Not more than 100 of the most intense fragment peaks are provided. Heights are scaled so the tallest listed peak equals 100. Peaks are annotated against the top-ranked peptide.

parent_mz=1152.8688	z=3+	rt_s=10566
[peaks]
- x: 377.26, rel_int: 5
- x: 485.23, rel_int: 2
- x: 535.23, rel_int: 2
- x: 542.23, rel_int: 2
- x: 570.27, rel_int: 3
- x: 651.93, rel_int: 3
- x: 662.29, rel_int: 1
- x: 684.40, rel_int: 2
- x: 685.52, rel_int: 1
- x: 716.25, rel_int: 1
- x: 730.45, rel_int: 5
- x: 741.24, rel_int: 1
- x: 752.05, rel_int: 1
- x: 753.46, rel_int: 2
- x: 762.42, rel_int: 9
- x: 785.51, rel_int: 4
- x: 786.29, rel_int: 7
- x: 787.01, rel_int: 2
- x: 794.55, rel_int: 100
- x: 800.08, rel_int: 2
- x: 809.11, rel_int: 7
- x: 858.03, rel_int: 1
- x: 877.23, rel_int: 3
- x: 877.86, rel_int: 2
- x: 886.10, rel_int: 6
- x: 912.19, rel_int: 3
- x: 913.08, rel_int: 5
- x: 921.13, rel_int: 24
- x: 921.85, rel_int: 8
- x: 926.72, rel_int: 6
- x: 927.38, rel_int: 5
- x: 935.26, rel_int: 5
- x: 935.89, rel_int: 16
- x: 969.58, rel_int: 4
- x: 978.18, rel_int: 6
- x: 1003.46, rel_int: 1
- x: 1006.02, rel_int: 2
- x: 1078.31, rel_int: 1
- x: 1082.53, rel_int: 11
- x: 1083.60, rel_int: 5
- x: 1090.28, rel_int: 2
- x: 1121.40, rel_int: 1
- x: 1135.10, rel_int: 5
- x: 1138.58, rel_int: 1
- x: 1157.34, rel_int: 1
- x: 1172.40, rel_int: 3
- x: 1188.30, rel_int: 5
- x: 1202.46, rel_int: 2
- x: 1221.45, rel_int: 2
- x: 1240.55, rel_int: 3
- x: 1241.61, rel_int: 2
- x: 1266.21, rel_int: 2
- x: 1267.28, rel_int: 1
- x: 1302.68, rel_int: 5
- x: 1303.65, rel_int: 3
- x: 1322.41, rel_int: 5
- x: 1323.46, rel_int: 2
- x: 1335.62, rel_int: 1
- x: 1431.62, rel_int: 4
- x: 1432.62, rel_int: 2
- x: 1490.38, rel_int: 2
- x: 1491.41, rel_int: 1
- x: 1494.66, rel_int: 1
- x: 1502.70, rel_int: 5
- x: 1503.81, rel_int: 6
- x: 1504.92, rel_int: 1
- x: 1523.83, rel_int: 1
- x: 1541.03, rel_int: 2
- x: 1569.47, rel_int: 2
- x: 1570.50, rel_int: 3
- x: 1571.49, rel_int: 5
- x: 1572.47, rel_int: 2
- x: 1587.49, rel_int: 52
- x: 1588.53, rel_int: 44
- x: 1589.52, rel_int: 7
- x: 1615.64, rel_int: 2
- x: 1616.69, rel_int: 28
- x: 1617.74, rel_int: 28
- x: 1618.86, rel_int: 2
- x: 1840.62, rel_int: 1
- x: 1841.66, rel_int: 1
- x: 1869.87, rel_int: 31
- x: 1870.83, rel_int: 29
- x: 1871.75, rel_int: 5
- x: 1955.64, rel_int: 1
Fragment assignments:
1090.28 y10
1221.45 y11 +M
1322.41 y12 +T
1587.49 y15 +PPA
794.55 y15^2+
921.13 y18^2+ +PGV
377.26 b1 +(tmt)-F
684.40 b4 +PPL
969.58 b9
1082.53 b10 +I
570.27 b11^2+ +G
1302.68 b12 +Y
1431.62 b13 +E
1502.70 b14 +A
1616.69 b15 +N
886.10 b17^2+ +PG
1869.87 b18 +V
935.89 b18^2+
1569.47 y15-H2O
1570.50 y15-NH3
685.52 b4 13C
1083.60 b10 13C
1303.65 b12 13C
1323.46 y12 13C
1432.62 b13 13C
1588.53 y15 13C
1617.74 b15 13C
1870.83 b18 13C
Assignment: (tmt)-FPPLGGGGGIGYEANPGVPPATMSGSM(ox)M(ox)GSDMR (doubtful, 35%); or (tmt)-FPPLGGGGGIGYEANPGVPPATMSGSM(ox)MGSDM(ox)R (doubtful, 30%); or (tmt)-FPPLGGGGGIGYEANPGVPPATMSGSMM(ox)GSDM(ox)R (doubtful, 30%)
Positional isomers that this scan does not fully resolve.
Precursor neutral mass: 3455.585 Da

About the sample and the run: The sample is from Homo sapiens. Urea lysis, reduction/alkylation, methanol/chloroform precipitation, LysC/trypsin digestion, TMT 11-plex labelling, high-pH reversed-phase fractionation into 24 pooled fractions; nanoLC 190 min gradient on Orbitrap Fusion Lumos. The sample: run type: fraction series; strain: Jurkat; material: cells; health: T-cell acute lymphoblastic leukemia cell line; time: 4 hours; tmt channels: vehicle (DMSO) x3, ALV1 1 µM, ALV2 1 µM; fraction: 4. Enzyme: trypsin. Recorded with CID fragmentation (instrument: Orbitrap Fusion Lumos). Fragment m/z values are accurate only to about 0.5.